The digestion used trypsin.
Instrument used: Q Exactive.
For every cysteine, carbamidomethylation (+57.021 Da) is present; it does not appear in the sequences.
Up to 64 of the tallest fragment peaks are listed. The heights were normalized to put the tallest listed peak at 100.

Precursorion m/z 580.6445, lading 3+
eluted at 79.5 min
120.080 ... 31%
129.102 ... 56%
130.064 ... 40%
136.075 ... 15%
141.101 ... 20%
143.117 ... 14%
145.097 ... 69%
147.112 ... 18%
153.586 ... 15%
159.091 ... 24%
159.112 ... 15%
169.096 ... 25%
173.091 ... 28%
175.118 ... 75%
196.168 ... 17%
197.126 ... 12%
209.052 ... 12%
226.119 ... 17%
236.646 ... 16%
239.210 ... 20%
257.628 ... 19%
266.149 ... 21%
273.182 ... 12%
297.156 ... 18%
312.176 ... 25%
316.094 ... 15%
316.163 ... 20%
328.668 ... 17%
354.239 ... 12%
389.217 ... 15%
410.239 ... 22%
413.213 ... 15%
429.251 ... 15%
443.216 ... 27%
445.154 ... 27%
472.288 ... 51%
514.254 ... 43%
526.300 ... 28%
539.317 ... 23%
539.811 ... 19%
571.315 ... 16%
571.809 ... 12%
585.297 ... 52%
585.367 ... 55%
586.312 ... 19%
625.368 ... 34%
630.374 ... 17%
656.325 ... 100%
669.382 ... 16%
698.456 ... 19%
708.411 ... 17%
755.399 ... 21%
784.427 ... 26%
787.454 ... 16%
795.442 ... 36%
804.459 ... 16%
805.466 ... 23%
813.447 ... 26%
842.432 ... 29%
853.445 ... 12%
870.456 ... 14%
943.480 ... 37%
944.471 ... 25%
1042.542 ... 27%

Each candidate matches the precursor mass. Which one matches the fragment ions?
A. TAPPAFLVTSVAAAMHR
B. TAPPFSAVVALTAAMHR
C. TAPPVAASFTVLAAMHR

A, TAPPAFLVTSVAAAMHR. b and y ions matched in the spectrum: 14 for A, 9 for B and 11 for C.

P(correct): 0.99
Marked peaks: y1 175.118, y2 312.176, y3 443.216, y4 514.254, y4^2+ 257.628, y6 656.325, y6^2+ 328.668, y7 755.399, y8 842.432, y9 943.480, y10 1042.542, y15^2+ 784.427, b2 173.091, b6 585.297, y8-NH3^2+ 413.213, a2 145.097, int APP 266.149, int PAF 316.163, int PAFL 429.251, int PPAFL 526.300, int PPAFLV 625.368, immonium F 120.080